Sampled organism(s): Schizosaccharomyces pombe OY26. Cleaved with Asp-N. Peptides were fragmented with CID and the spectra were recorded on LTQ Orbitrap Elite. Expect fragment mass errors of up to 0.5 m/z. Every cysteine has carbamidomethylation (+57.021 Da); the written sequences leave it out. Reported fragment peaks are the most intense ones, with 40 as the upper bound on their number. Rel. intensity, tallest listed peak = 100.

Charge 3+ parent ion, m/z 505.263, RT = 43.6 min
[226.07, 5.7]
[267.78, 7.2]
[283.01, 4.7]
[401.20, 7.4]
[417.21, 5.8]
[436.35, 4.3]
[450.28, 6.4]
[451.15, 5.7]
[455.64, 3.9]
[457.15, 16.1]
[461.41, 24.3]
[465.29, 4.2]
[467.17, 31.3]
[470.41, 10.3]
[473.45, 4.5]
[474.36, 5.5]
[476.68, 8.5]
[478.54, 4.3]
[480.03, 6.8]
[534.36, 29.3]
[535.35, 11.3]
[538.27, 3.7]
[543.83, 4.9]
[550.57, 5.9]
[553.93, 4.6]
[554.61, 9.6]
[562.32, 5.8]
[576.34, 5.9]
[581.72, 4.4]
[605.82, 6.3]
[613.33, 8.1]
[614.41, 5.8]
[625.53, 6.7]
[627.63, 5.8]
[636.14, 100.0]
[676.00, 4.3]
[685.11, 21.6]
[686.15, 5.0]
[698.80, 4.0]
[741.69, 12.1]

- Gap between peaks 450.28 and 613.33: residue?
  A difference of 163.05 is observed; it matches tyrosine (Y), residue mass 163.06.

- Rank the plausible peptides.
  DKYRPQLYSRTS - confident, 99%

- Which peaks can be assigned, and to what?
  [(450.28, "y4"), (467.17, "y11^3+"), (470.41, "b11^3+"), (476.68, "y8^2+"), (554.61, "y9^2+"), (576.34, "b9^2+"), (613.33, "y5"), (636.14, "y10^2+")]

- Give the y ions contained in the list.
  y4, y5, y8, y9, y10 and y11.